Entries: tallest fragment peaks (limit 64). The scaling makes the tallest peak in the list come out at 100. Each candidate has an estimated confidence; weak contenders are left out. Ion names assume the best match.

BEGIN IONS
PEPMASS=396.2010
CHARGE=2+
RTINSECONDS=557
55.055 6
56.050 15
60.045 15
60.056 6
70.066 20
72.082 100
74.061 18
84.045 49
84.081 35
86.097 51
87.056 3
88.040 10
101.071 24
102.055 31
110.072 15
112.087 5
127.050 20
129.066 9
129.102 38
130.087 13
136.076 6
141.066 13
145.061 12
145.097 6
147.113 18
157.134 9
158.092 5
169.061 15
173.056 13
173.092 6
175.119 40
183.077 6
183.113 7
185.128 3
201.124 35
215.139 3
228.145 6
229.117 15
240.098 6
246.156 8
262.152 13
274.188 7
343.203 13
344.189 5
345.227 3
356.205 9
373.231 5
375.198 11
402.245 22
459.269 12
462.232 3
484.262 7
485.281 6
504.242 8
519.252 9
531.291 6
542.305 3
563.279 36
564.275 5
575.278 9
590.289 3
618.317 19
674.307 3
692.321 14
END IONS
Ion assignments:
y1 +R 175.12
y2 +S 262.15
y4 +AE 462.23
y5 +T 563.28
y6 +E 692.32
b2 +VE 229.12
y1-NH3 158.09
y6-H2O 674.31
a2 201.12
immonium S 60.05
immonium V 72.08
immonium T 74.06
immonium E-H2O 84.05
immonium E 102.06
immonium R-NH3 112.09
Match: VETAESR (confident)
PTMs: none
Molecular formula: C31H54N10O14
Calculated monoisotopic mass: 790.3821 Da
Precursor error: +6.8 ppm
Intensity explained: 40%
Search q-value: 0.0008
Protein match: E3 ubiquitin-protein ligase BRE1A (RNF20, Q5VTR2)
Observed mass: 790.387 Da

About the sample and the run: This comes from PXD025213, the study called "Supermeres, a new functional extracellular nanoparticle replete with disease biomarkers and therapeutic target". The sample was sourced from Homo sapiens. Proteolytic enzyme: trypsin. Spectra were recorded on Q Exactive Plus using HCD fragmentation.